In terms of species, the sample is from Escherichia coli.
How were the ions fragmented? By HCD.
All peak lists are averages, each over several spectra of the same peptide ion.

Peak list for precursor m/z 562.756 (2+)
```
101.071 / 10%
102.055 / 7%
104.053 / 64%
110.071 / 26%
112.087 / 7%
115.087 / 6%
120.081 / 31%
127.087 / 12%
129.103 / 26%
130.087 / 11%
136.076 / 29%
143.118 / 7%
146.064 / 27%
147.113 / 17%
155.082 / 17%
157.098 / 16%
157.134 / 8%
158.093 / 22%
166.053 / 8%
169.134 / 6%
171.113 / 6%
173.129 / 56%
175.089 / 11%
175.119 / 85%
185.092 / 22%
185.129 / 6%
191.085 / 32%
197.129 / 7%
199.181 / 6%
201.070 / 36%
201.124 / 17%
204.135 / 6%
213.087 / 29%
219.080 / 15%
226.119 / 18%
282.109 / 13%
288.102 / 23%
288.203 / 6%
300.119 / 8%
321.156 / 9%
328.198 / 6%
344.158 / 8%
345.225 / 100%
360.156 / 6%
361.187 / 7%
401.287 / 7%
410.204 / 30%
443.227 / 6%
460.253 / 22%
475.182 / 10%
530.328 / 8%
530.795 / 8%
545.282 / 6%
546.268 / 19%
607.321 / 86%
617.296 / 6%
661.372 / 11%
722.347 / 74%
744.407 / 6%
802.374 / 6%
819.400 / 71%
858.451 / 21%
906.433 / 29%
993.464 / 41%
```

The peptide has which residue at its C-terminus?
It is arginine (R).

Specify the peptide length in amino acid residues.
Peptide length = 10 residues.

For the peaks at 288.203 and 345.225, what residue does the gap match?
The observed gap, 57.022, agrees with the residue mass of glycine (G), 57.021.

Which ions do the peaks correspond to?
175.119 y1+, 288.203 y2+, 345.225 y3+, 460.253 y4+, 607.321 y5+, 722.347 y6+, 819.400 y7+, 410.204 y7++, 906.433 y8+, 993.464 y9+, 219.080 b2+, 158.093 y1-NH3+, 328.198 y3-NH3+, 443.227 y4-NH3+, 802.374 y7-NH3+, 201.070 b2-H2O+, 288.102 b3-H2O+, 191.085 a2+, 143.118 int GL-CO, 157.098 int SP-CO, 171.113 int GL, 185.092 int SP, 213.087 int PD, 282.109 int SPD-H2O, 300.119 int SPD, 360.156 int PDF, 475.182 int PDFD, 104.053 imm M, 112.087 imm R-NH3, 120.081 imm F

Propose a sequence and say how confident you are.
MSSPDFDGLR
Match confidence: 99%

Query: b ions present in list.
b2.

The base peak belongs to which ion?
The annotation at m/z 345.225 is y3+, which stands for the last 3 residues (GLR), charge 1+.